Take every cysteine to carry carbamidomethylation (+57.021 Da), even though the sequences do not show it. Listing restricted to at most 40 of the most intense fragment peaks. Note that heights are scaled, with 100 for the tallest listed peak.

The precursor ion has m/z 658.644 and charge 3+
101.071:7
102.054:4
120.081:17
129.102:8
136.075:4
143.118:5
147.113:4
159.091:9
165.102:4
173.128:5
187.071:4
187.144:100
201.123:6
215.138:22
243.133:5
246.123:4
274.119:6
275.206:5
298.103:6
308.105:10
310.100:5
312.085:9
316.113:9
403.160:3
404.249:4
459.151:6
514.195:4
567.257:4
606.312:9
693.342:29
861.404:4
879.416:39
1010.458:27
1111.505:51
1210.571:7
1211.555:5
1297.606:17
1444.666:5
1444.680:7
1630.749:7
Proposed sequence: TLEGEFSVTMWSSDEKK
Confidence: 99%
Modifications: none; Chemical formula: C86H132N20O31S; Matched intensity: 86%; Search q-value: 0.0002; Precursor neutral mass: 1972.910 Da; Order taken from the database: T1-L2, G4-E5, S13-D14
Assignments: 187.144 (a2) | 1111.505 (y9) | 879.416 (y7) | 693.342 (y6) | 1010.458 (y8) | 215.138 (b2) | 1297.606 (y11) | 120.081 (F immonium) | 159.091 (W immonium) | 606.312 (y5) | 316.113 (int. EGE) | 129.102 (y1-H2O) | 1210.571 (y10) | 1630.749 (y14) | 1444.680 (y12) | 274.119 (int. WS) | 298.103 (int. EGE-H2O) | 201.123 (int. VT) | 173.128 (int. VT-CO) | 275.206 (y2) | 243.133 (int. LE) | 187.071 (int. EG) | 147.113 (y1) | 404.249 (y3) | 246.123 (int. WS-CO) | 102.054 (E immonium) | 861.404 (y7-H2O)

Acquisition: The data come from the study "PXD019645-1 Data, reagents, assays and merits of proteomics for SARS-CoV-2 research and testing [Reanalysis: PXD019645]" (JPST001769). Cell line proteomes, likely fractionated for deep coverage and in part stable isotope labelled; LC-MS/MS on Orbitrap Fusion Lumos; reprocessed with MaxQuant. Proteolytic enzyme: trypsin. The mass spectrometer used for acquisition was Orbitrap Fusion Lumos.